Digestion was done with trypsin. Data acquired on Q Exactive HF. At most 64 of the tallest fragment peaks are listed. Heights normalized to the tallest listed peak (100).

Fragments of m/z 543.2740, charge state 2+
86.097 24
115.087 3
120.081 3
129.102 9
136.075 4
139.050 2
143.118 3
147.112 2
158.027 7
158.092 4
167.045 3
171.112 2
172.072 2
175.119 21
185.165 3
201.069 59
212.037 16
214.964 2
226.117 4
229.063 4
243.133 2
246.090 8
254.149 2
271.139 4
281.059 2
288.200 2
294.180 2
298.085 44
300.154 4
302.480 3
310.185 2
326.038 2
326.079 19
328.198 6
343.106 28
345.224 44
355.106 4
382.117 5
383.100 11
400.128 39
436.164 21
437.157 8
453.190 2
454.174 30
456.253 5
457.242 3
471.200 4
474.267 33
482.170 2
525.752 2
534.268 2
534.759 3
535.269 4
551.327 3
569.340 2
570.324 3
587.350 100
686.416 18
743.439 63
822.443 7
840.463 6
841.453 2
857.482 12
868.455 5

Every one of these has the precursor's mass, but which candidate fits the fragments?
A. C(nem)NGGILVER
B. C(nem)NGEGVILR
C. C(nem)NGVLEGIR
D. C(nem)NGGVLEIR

Best fit: C

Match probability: 0.99
Ions assigned:
y5	587.350
y7	743.439
a1	201.069
y3	345.224
b3	400.128
y4	474.267
b2	343.106
immonium L/I	86.097
y1	175.119
b2-NH3	326.079
y6	686.416
y8	857.482
b3-NH3	383.100
y3-NH3	328.198
y8-NH3	840.463
y4-H2O	456.253
b3-H2O	382.117
y1-NH3	158.092
int LEG	300.154
int NGV	271.139
y5-NH3	570.324
y4-NH3	457.242
precursor-NH3^2	534.759
int GI-CO	143.118
int GI	171.112
int LE	243.133
y5^2	294.180
int NG	172.072
b4-NH3	482.170
y5-H2O	569.340
y2	288.200
precursor-H2O^2	534.268